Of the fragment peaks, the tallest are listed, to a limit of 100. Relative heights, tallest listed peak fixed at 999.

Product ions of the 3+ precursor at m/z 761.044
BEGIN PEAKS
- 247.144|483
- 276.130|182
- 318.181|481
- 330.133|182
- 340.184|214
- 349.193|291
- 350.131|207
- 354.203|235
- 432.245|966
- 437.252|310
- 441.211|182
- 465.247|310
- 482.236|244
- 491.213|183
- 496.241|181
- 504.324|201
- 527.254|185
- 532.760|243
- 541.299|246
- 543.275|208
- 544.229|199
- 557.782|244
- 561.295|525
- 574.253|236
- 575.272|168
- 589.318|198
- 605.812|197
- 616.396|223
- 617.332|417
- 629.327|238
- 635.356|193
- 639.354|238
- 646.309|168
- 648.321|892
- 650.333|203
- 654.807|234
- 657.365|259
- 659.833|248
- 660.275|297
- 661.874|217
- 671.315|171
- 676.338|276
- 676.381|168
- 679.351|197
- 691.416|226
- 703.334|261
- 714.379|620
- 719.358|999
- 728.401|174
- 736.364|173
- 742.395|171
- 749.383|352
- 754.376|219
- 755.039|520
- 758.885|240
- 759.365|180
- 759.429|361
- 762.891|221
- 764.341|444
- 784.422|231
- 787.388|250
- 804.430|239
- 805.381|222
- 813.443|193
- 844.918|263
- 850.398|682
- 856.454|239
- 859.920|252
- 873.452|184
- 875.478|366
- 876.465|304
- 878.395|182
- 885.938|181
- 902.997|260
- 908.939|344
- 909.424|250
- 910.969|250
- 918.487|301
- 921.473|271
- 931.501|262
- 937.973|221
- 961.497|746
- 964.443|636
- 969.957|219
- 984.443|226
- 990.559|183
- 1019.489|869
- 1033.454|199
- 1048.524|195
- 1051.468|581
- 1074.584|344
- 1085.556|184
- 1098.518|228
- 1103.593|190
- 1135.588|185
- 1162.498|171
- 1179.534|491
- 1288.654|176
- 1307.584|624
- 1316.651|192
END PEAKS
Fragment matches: y4 432.245 | y6 +SE 648.321 | y7 +A 719.358 | y8 +M 850.398 | y9 +N 964.443 | y10 +S 1051.468 | y11 +Q 1179.534 | y12 +Q 1307.584 | y17(2+) 908.939 | b2 +FV 247.144 | b3 +A 318.181 | b4 +F 465.247 | b7 +PIE 804.430 | y5-H2O 543.275 | y10-H2O 1033.454 | y11-NH3 1162.498 | a4 437.252 | precursor-H2O(3+) 755.039
Proposed peptides:
#1 FVAFPIEAVQQSNMASEPTSK, probability 99%
Mods: none | Calculated monoisotopic mass: 2280.1096 Da | Intensity explained: 31% | Backbone bonds with an ion: 12 of 20 | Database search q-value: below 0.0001 | Measured neutral mass: 2280.110 Da | Residues whose order the peaks leave open: F1-V2, P5-E7, A8-V9, S16-E17, P18-K21

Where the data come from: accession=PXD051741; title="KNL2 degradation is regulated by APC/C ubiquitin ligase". The sample was obtained from Arabidopsis thaliana. Recorded for this sample: extract: IgG bead affinity purification, in-gel tryptic digest. Proteolytic enzyme: trypsin. Instrument | maXis.